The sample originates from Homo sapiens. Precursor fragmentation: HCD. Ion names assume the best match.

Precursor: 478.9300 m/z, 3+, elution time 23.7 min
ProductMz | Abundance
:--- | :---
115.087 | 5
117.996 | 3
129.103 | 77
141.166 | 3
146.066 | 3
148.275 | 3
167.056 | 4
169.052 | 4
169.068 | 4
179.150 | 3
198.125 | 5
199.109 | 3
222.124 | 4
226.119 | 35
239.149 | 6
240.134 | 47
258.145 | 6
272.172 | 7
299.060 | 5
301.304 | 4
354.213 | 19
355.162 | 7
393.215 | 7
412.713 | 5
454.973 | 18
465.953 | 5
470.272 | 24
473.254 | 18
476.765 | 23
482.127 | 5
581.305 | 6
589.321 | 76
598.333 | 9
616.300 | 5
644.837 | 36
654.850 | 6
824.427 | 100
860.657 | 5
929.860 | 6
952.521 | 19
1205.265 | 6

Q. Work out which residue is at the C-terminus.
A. Arginine, i.e. R.

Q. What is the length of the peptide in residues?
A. 12 amino acid residues.

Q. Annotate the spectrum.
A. 824.427 [y7] | 589.321 [y10^2] | 240.134 [b2-H2O] | 644.837 [y11-H2O^2] | 226.119 [internal-PQ] | 470.272 [y4] | 476.765 [y8^2] | 354.213 [internal-PQK] | 952.521 [y8] | 473.254 [parent-NH3^3] | 598.333 [y5] | 393.215 [y10^3] | 355.162 [internal-EPQ] | 272.172 [y2] | 581.305 [y5-NH3] | 258.145 [b2] | 412.713 [y7^2] | 198.125 [internal-PQ-CO] | 199.109 [internal-PT]

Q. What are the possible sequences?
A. KEPQKPEQPTPR (prob. 0.99)